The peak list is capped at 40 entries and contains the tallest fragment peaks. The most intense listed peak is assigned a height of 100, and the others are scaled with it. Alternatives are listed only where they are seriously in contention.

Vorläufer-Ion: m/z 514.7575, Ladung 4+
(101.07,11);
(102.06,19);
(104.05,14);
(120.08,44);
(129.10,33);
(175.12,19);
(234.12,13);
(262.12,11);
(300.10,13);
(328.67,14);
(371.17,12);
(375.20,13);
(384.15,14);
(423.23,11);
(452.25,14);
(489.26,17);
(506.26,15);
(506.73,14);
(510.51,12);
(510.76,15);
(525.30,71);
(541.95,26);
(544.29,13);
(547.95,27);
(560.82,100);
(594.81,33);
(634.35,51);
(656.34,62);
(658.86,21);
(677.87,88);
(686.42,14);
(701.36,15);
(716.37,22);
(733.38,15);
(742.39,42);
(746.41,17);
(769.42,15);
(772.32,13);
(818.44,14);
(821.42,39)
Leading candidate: [Gln->pyro-Glu]-QGM[Oxidation]VGTESFAGTKGEFVRR
ID confidence: probable, 90%
Elemental formula: C88H138N26O29S | Error: +8.0 ppm | Share of listed intensity explained: 55% | Bonds covered: 7 of 18 | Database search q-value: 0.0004 | Taxon: Akkermansia muciniphila | Observed mass: 2055.001 Da
Ion assignments: y10(2+) (560.82), y12(2+) (677.87), y9(2+) (525.30), y11(2+) (634.35), immonium F (120.08), y13(2+) (742.39), y15(2+) (821.42), y15(3+) (547.95), immonium E (102.06), y1 (175.12), y13-H2O(2+) (733.38), immonium M (104.05), y12(3+) (452.25), immonium Q (101.07), y11(3+) (423.23)

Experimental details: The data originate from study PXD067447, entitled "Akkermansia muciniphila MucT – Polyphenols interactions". Biological source: Akkermansia muciniphila ATCC BAA-835. The digesting enzyme was trypsin. Instrument and fragmentation method: Orbitrap Exploris 480, HCD.